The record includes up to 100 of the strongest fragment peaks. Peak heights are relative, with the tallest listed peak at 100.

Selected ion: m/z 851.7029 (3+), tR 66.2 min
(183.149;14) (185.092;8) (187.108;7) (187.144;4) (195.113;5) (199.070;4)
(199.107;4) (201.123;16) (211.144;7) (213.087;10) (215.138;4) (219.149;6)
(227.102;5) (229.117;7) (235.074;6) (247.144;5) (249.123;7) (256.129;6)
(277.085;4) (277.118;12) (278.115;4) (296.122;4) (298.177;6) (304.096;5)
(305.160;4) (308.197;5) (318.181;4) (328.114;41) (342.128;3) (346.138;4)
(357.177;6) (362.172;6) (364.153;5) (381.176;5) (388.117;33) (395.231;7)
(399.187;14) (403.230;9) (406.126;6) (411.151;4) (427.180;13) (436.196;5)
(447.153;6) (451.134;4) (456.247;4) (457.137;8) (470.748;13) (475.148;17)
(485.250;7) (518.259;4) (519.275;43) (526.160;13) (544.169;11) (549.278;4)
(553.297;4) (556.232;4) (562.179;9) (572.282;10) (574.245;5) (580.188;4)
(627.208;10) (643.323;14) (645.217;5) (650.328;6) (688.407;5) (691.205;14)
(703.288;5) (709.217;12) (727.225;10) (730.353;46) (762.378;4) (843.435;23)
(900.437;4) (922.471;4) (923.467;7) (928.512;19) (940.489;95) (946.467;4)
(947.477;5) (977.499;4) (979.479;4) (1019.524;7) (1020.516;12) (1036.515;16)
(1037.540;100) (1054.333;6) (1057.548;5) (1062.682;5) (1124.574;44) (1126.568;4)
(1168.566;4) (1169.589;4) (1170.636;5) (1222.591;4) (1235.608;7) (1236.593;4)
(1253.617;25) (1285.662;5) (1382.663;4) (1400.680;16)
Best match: EEM(+15.99)SSM(+15.99)PDDVFESPPLSASYFR (confident, 99%)
Chemical formula: C110H161N25O41S2 | Calculated monoisotopic mass: 2552.0723 Da | Error: +5.7 ppm | Explained intensity: 73% | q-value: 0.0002 | Taxon: Homo sapiens | Neutral mass: 2552.087 Da
Matched peaks:
* 183.149 = int. PL-CO
* 185.092 = int. SP
* 195.113 = int. PP
* 201.123 = int. LS
* 211.144 = int. PL
* 213.087 = int. PD
* 219.149 = int. VF-CO
* 235.074 = int. M(+15.99)S
* 247.144 = int. VF
* 249.123 = int. FE-CO
* 277.085 = int. EM(+15.99)
* 277.118 = int. FE
* 298.177 = int. PLS
* 305.160 = y2-NH3
* 308.197 = int. PPL
* 328.114 = int. PDD
* 342.128 = b3-CH4SO
* 346.138 = int. FES-H2O
* 362.172 = int. DVF
* 364.153 = int. FES
* 388.117 = b3-H2O
* 395.231 = int. SPPL
* 406.126 = b3
* 427.180 = int. PDDV
* 447.153 = int. SM(+15.99)PD
* 456.247 = int. PLSAS
* 470.748 = y8++
* 475.148 = b4-H2O
* 485.250 = y3
* 519.275 = y9++
* 553.297 = int. PPLSAS
* 562.179 = b5-H2O
* 572.282 = y4
* 580.188 = b5
* 643.323 = y5
* 703.288 = int. PDDVFE
* 709.217 = b6-H2O
* 727.225 = b6
* 730.353 = y6
* 843.435 = y7
* 922.471 = y8-H2O
* 923.467 = y8-NH3
* 940.489 = y8
* 1019.524 = y9-H2O
* 1020.516 = y9-NH3
* 1037.540 = y9
* 1054.333 = b9
* 1124.574 = y10
* 1235.608 = y11-H2O
* 1236.593 = y11-NH3
* 1253.617 = y11
* 1382.663 = y12-H2O
* 1400.680 = y12

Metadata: The biological source of the sample is Homo sapiens. For digestion, trypsin was used. Instrument = Q Exactive; fragmentation = HCD.